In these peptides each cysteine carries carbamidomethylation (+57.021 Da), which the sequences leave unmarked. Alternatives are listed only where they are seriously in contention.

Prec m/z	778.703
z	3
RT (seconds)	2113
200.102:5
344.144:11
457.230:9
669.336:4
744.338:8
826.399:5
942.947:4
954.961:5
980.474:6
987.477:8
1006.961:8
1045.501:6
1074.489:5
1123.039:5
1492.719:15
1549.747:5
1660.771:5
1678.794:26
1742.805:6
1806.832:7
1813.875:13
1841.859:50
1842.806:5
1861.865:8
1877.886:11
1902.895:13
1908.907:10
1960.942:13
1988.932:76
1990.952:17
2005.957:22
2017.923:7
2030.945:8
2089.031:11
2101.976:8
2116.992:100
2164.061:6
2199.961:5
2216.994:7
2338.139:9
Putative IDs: {"VDEIATDVDKTPHAWYFQQA": "secure"}
Mods: none | Calculated monoisotopic mass: 2333.0964 Da | Bond coverage: 10 of 19 | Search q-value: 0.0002 | Taxon: Escherichia coli | Observed mass: 2333.087 Da | Peptide ends: one end was not made by the enzyme | Stretches of unproven order: V1-E3, T6-D7, V8-A14
What each peak is: y15+ = 1806.832, y16+ +A = 1877.886, y17+ +I = 1990.952, b3+ +VDE = 344.144, b4+ +I = 457.230, b7+ +ATD = 744.338, b14+ = 1492.719, b15+ +W = 1678.794, b16+ +Y = 1841.859, b17+ +F = 1988.932, b18+ +Q = 2116.992, b19++ +Q = 1123.039, y2-H2O+ = 200.102, y17-NH3++ = 987.477, y18-H2O+ = 2101.976, y19-H2O+ = 2216.994, b15-H2O+ = 1660.771, a16+ = 1813.875, a17+ = 1960.942

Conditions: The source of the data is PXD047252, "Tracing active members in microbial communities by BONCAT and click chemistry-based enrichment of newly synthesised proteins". Species listed for the study: Saccharomyces cerevisiae and Escherichia coli str. K-12 substr. W3110. The sample: extract: newly synthesised protein eluate (amino acid-blocked streptavidin beads). Enzymatic digestion was performed using trypsin. MS instrument: Bruker Daltonics timsTOF series.